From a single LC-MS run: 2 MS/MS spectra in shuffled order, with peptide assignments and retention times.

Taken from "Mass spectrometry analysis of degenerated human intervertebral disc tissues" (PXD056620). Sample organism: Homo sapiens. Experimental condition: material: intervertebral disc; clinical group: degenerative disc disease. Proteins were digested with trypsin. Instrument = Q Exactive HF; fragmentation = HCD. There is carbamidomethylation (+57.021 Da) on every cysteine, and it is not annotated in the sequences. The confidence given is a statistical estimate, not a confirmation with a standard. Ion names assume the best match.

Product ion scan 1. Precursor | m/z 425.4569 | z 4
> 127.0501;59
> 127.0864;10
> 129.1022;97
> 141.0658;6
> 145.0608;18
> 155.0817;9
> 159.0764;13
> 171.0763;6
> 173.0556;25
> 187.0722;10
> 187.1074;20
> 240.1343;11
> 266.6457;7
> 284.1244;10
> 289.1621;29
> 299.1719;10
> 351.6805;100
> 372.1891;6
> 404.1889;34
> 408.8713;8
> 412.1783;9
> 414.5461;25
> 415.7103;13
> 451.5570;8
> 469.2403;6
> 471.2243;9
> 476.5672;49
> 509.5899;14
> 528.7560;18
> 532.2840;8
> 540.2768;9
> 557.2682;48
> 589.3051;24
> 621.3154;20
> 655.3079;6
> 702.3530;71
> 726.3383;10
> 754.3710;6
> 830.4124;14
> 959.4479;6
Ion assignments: 351.6805 = y7^2+, 702.3530 = y7, 476.5672 = y15^3+, 557.2682 = y12^2+, 404.1889 = y4, 289.1621 = y3, 173.0556 = b2, 414.5461 = y13^3+, 589.3051 = y6, 621.3154 = y13^2+, 145.0608 = a2, 528.7560 = y11^2+, 830.4124 = y9, 509.5899 = y16^3+, 415.7103 = y9^2+, 159.0764 = int GE-28, 299.1719 = int P(ox)GK, 284.1244 = int GPE, 127.0864 = int GP-28, 187.0722 = int GE, 471.2243 = y10-18^2+, 155.0817 = int GP, 532.2840 = y5, 266.6457 = y5^2+, 171.0763 = int P(ox)G, 372.1891 = int GEKG, 959.4479 = y10
Top hit: GDVGEKGPEGAP(ox)GKDGGR, probability 90%
RT (min): 14.9

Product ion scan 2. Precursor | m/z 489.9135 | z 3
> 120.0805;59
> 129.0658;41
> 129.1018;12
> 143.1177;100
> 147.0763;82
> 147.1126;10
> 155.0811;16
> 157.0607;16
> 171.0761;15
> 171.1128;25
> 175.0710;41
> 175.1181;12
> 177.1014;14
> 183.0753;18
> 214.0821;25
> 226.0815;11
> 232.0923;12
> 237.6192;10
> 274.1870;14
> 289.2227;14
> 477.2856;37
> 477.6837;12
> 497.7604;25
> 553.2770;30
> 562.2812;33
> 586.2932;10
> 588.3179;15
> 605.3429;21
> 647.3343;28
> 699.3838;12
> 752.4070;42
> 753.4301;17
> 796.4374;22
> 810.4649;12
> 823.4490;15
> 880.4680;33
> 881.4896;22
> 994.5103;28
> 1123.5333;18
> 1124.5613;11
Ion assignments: 143.1177 = int GI-28, 147.0763 = a2, 120.0805 = imm. F, 752.4070 = y6, 175.0710 = b2, 129.0658 = int GA, 477.2856 = y4, 880.4680 = y8, 562.2812 = y10^2+, 553.2770 = y10-18^2+, 647.3343 = y12^2+, 994.5103 = y9, 171.1128 = int GI, 214.0821 = b3-18, 497.7604 = y9^2+, 605.3429 = y5, 157.0607 = b2-18, 823.4490 = y7, 588.3179 = y5-17, 289.2227 = y2, 232.0923 = b3, 129.1018 = y1-18, 147.1126 = y1
Top hit: SSGIENGAFQGMK(me)K, probability 90%
RT (min): 24.5